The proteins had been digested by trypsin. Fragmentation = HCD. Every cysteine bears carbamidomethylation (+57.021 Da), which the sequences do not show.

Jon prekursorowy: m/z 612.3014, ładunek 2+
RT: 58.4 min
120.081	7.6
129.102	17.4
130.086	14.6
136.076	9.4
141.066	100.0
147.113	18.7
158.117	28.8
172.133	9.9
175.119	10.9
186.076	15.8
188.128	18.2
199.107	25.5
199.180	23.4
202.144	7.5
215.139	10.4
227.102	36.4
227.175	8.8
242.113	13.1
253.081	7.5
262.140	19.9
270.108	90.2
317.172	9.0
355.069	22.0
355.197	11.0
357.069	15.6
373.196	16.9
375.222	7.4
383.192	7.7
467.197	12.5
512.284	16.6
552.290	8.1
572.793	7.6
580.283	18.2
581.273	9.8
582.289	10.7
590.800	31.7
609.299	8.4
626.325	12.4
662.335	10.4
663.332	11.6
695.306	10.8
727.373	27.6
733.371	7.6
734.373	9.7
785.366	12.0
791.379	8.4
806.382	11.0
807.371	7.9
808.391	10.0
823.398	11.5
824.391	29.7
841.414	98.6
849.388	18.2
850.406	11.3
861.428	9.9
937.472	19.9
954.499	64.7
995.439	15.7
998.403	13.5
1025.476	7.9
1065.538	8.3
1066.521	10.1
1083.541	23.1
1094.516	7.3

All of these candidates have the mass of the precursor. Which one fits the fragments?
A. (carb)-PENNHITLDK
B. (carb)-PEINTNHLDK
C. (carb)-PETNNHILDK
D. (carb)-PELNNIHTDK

Candidate B, (carb)-PEINTNHLDK. Matched b and y ions by option: 8 for A, 13 for B, 8 for C and 10 for D.

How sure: 0.99
Matched peaks: b_1 at 141.066 | y_7 at 841.414 | b_2 at 270.108 | y_8 at 954.499 | y_7-NH3 at 824.391 | y_6 at 727.373 | y_9 at 1083.541 | y_8-NH3 at 937.472 | y_2 at 262.140 | y_1 at 147.113 | b_7 at 849.388 | y_1-H2O at 129.102 | y_4 at 512.284 | y_1-NH3 at 130.086 | a_2 at 242.113 | int. NTNH at 467.197 | y_5 at 626.325 | y_7-H2O at 823.398 | a_3 at 355.197 | y_9-NH3 at 1066.521 | y_5-NH3 at 609.299 | y_9-H2O at 1065.538 | b_3 at 383.192 | y_3 at 375.222